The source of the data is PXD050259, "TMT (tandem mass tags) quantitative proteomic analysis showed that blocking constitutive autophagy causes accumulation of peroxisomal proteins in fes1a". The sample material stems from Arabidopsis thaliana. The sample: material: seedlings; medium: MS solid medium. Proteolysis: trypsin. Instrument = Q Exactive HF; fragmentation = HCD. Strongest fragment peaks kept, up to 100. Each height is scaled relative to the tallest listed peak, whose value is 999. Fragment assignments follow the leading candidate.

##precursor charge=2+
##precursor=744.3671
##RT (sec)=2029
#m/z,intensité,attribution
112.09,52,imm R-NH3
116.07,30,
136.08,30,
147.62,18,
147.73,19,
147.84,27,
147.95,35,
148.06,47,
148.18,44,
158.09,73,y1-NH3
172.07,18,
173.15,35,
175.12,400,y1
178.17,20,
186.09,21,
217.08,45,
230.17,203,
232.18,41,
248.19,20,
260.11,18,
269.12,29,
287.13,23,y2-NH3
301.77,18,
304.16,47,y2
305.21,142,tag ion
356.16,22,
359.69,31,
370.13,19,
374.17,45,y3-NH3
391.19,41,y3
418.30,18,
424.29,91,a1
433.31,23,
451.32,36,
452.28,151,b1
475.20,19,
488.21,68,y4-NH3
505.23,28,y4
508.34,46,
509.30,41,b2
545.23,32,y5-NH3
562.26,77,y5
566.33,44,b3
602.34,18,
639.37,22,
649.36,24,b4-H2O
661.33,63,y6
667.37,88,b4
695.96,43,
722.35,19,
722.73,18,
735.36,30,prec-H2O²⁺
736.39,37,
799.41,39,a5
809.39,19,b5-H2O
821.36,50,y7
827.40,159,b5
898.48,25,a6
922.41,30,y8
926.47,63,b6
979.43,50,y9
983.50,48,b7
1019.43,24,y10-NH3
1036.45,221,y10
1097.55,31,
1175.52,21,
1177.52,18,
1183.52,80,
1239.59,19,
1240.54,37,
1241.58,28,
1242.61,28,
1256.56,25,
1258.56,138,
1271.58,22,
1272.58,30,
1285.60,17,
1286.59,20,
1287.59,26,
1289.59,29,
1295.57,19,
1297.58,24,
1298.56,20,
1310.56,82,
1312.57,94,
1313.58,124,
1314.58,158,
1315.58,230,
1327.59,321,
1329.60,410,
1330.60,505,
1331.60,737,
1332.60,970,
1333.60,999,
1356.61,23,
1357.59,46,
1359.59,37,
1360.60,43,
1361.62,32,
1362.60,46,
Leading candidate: (tmtpro)-FGGTC(cam)VGNSER
Match probability: 99%
Alternative assignments: none in contention
Modifications: a TMTpro tag on the N-terminus and carbamidomethylation on C5
Monoisotopic mass: 1486.7159 Da
Precursor error: +2.5 ppm
Matched intensity: 26%
Backbone bonds with an ion: 10 of 10
Measured neutral mass: 1486.720 Da
Residues whose order the peaks leave open: none